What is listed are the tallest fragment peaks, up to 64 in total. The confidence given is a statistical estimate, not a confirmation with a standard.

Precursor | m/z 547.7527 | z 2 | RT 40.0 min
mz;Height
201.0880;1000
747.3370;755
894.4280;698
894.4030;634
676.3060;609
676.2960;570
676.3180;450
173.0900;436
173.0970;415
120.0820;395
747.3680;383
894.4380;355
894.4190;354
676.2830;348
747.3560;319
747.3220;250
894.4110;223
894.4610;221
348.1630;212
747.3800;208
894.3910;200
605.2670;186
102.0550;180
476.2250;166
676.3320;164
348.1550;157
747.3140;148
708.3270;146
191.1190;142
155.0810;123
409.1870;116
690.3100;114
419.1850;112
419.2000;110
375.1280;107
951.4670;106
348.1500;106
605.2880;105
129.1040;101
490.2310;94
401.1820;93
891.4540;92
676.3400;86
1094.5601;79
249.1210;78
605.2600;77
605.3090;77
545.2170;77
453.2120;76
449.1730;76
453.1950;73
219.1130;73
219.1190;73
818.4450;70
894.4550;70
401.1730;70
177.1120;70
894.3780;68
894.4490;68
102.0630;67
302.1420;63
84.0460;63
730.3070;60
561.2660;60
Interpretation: AEFAAERDW, 0.99
PTMs: none | Formula: C49H67N13O16 | Precursor error: +7.3 ppm | Matched intensity: 33% | Backbone bonds with an ion: 5 of 8 | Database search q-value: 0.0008 | Protein: dCTP pyrophosphatase 1 (DCTPP1, Q9H773) | Position in protein: 39-47 | Taxon: Homo sapiens | Neutral mass: 1093.491 Da | Residues the ladder does not order: A1-E2, R7-W9
Ions assigned: 201.0880 [b2], 747.3370 [y6], 676.3060 [y5], 173.0900 [a2], 120.0820 [imm(F)], 894.4110 [y7], 605.2670 [y4], 102.0550 [imm(E)], 476.2250 [y3], 348.1550 [b3], 490.2310 [b5], 401.1820 [b4-H2O], 730.3070 [y6-NH3]

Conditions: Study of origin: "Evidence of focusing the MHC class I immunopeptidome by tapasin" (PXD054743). Organism: Homo sapiens. The sample: strain: LCL 721.220; material: B-lymphoblast cell line; genotype: HLA-B*44:02 with tapasin; extract: MHC class I immunoaffinity purified peptides, acid eluted; fraction: 7. Proteolytic digestion was not part of the sample preparation. What were the spectra measured on? TripleTOF 5600.